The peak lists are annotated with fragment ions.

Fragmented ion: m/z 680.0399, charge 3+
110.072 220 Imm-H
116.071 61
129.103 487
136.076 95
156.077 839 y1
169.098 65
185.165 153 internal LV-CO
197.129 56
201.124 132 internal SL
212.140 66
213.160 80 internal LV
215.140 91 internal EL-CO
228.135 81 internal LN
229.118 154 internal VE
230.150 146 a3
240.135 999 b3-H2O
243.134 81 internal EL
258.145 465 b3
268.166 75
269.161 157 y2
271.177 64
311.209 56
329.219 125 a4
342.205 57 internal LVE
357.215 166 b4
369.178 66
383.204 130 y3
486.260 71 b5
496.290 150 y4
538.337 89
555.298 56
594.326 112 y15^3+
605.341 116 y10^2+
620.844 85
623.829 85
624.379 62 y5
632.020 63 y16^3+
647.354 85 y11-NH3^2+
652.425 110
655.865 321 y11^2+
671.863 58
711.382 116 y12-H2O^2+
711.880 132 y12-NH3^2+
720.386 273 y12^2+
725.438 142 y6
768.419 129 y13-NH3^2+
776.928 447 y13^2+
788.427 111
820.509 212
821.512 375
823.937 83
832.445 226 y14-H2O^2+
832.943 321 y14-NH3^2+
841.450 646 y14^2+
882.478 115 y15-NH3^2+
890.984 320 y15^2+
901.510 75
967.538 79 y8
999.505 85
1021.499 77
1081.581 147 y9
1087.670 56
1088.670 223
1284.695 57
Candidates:
1. GSLVELETKNNQTKLNLH: 0.99
Precursor mass error: +6.1 ppm; Matched intensity: 74%; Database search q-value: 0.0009; Protein: Dihydropteridine reductase (LOC103508335, A0A3Q0IR64); Position in protein: 135-152; Neutral mass: 2037.098 Da

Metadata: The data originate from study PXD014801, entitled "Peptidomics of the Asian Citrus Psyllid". This sample is of Diaphorina citri origin. The peptides were analyzed without enzymatic digestion. Run on Orbitrap Fusion Lumos.